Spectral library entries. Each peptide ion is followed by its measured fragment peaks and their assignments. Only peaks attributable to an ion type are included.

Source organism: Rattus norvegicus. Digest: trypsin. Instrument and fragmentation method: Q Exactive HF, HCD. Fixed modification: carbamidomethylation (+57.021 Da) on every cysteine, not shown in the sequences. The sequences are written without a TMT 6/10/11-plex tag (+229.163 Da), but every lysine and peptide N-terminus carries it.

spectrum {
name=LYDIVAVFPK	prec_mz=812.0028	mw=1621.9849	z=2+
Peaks
120.081 10 "imm F" | 136.076 3 "imm Y" |
230.171 48 "whole tag" | 315.260 12 "a1" |
343.255 31 "b1" | 376.275 27 "y1" |
473.329 100 "y2" | 478.328 2 "a2" |
506.316 14 "b2" | 620.400 36 "y3" |
621.340 57 "b3" | 706.436 3 "a4" |
719.467 14 "y4" | 734.431 27 "b4" |
790.503 21 "y5" | 802.998 3 "p-H2O²⁺" |
833.496 28 "b5" | 889.571 17 "y6" |
904.532 30 "b6" | 1002.661 15 "y7" |
1003.610 37 "b7" | 1117.681 4 "y8" |
1150.670 16 "b8" | 1280.748 6 "y9" |
1281.758 6 "y9+i"
}
Conf.: almost certain, 99%

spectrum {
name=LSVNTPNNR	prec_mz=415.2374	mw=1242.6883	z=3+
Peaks
112.087 14 "imm R-NH3" | 158.093 13 "y1-NH3" |
175.119 93 "y1" | 230.171 100 "whole tag" |
250.633 8 "y4²⁺" | 343.254 25 "b1" |
403.204 27 "y3" | 412.277 10 "b2-H2O" |
430.288 50 "b2" | 500.258 79 "y4" |
511.347 10 "b3-H2O" | 529.359 25 "b3" |
643.399 40 "b4"
}
Conf.: almost certain, 99%

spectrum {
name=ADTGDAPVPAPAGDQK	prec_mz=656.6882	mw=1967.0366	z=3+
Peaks
141.102 23 "int(AP-CO)" | 169.097 29 "int(AP)" |
169.133 8 "int(PV-CO)" | 197.129 4 "int(PV)" |
226.119 3 "int(PAG)" | 230.170 11 "whole tag" |
266.150 2 "int(PAP)" | 301.208 2 "b1" |
337.188 4 "int(PAPA)" | 341.146 9 "int(GDAP)" |
374.213 2 "y5²⁺" | 376.276 15 "y1" |
413.735 2 "y6-H2O²⁺" | 414.229 3 "y6-NH3²⁺" |
416.234 7 "b2" | 422.741 100 "y6²⁺" |
458.259 11 "y7²⁺" | 487.310 3 "y2-NH3" |
504.335 27 "y2" | 506.786 19 "y8²⁺" |
517.284 3 "b3" | 574.303 3 "b4" |
619.364 7 "y3" | 676.385 30 "y4" |
689.332 52 "b5" | 732.374 2 "a6" |
747.422 17 "y5" | 760.369 82 "b6" |
827.453 2 "y6-NH3" | 844.474 49 "y6" |
857.422 17 "b7" | 915.514 6 "y7" |
928.495 16 "a8" | 956.490 48 "b8" |
1012.564 33 "y8" | 1096.587 2 "a10" |
1124.582 7 "b10"
}
Conf.: almost certain, 99%

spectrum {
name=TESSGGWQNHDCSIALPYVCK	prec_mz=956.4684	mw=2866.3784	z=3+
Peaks
110.072 13 "imm H" | 136.076 7 "imm Y" |
159.092 4 "imm W" | 230.171 21 "whole tag" |
376.276 16 "y1" | 448.250 5 "y5²⁺" |
536.308 16 "y2" | 635.386 8 "y3" |
657.312 6 "b10²⁺" | 714.820 19 "b11²⁺" |
748.369 5 "b6" | 794.842 11 "b12²⁺" |
798.435 6 "y4" | 829.343 14 "b13-H2O²⁺" |
838.350 17 "b13²⁺" | 885.891 21 "b14-H2O²⁺" |
894.904 12 "b14²⁺" | 895.499 100 "y5" |
921.417 4 "b15-H2O²⁺" | 921.908 5 "b15-NH3²⁺" |
930.414 52 "b15²⁺" | 934.457 9 "b7" |
950.470 4 "p-H2O³⁺" | 986.956 22 "b16²⁺" |
1008.579 16 "y6" | 1062.492 10 "b8" |
1079.617 24 "y7" | 1176.562 14 "b9" |
1192.707 4 "y8" | 1279.726 4 "y9" |
1439.757 5 "y10"
}
Conf.: almost certain, 99%

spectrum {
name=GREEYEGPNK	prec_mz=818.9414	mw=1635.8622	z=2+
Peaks
230.171 71 "whole tag" | 376.277 20 "y1" |
443.293 8 "b2" | 473.296 6 "y2-NH3" |
544.341 6 "a3" | 572.334 6 "b3" |
587.370 11 "y3" | 644.396 66 "y4" |
701.377 16 "b4" | 809.942 28 "p-H2O²⁺" |
810.431 100 "p-NH3²⁺" | 936.488 11 "y6" |
976.466 7 "b6-NH3" | 993.484 45 "b6" |
1194.574 8 "y8" | 1261.582 10 "b9"
}
Conf.: almost certain, 99%